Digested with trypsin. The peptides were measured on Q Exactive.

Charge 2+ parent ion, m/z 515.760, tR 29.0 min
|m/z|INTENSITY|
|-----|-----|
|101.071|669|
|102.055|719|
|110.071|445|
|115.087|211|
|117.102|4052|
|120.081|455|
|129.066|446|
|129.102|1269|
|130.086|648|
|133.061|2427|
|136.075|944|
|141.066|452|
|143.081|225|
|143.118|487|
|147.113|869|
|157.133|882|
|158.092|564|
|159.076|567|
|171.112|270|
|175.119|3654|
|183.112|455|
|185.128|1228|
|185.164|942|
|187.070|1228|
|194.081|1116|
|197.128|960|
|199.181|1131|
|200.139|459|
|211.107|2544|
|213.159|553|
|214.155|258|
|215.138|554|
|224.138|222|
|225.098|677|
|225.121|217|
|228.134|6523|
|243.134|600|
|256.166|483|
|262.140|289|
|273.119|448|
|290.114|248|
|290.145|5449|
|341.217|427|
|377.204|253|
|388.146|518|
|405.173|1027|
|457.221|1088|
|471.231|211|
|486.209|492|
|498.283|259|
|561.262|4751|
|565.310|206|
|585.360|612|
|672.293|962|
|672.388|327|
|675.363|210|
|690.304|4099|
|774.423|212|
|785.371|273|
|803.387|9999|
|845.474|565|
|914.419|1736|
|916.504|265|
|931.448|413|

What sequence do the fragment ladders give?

The precursor at m/z 515.760 with charge 2+ has a neutral mass of 1029.505 Da.

y series, read from the C-terminus, beginning at water plus a proton (19.018):
y1 175.119: +156.101 = R
y2 290.145: +115.026 = D
y3 405.173: +115.028 = D
y ion 561.262: +156.089 = a mass that would fit R, or G + V
y ion 690.304: +129.042 = E
y ion 803.387: +113.083 = L/I
y ion 931.448: +128.061 = Q
Last y ion to whole peptide (MH+): 99.06 = V

The b-ion series, read from the N-terminus, with a start of 1.007 (one proton):
b2 228.134: +227.127 = a mass that would fit A + R, or L/I + N, or Q + V
b3 341.217: +113.083 = L/I

Result: VQLE<156.089>DDR, incomplete where a mass is shown. Read L as L or I.

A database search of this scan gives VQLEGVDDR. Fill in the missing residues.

GV accounts for the 156.089 gap (calc. 156.090).
The whole peptide comes to 1029.509 Da, against 1029.505 measured.

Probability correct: 0.99
Annotated peaks: 101.071 is immonium Q | 102.055 is immonium E | 158.092 is y1-NH3 | 159.076 is internal-EG-CO | 175.119 is y1 | 187.070 is internal-EG | 200.139 is a2 | 211.107 is b2-NH3 | 215.138 is internal-LE-CO | 225.121 is internal-LE-H2O | 228.134 is b2 | 243.134 is internal-LE | 273.119 is y2-NH3 | 290.145 is y2 | 341.217 is b3 | 388.146 is y3-NH3 | 405.173 is y3 | 457.221 is y8-H2O^2+ | 561.262 is y5 | 672.293 is y6-H2O | 690.304 is y6 | 785.371 is y7-H2O | 803.387 is y7 | 914.419 is y8-NH3 | 931.448 is y8